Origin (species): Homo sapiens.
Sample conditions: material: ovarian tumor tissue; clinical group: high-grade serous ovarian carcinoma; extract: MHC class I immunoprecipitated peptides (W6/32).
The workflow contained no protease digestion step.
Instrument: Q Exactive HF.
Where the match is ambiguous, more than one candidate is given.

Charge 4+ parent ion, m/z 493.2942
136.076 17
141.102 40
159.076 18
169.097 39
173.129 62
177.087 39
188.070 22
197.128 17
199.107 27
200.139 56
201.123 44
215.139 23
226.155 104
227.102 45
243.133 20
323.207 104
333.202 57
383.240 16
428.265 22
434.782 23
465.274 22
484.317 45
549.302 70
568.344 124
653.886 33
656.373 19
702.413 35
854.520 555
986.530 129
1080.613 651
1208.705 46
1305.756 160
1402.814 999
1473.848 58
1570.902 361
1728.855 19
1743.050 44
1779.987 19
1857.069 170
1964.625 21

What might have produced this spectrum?
LSAKPAPPKPEPRPKKASA, probability 99%

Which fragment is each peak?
{"141.102": "int(PA-CO)", "159.076": "y2-H2O", "169.097": "int(PA)", "173.129": "a2", "177.087": "y2", "199.107": "int(PE-CO)", "200.139": "int(AK)", "201.123": "b2", "226.155": "int(KP)", "227.102": "int(PE)", "323.207": "int(PPK)", "333.202": "b7++", "549.302": "int(PPKPE)", "568.344": "b6", "854.520": "y8", "1080.613": "y10", "1208.705": "y11", "1305.756": "y12", "1402.814": "y13", "1473.848": "y14", "1570.902": "y15", "1857.069": "y18"}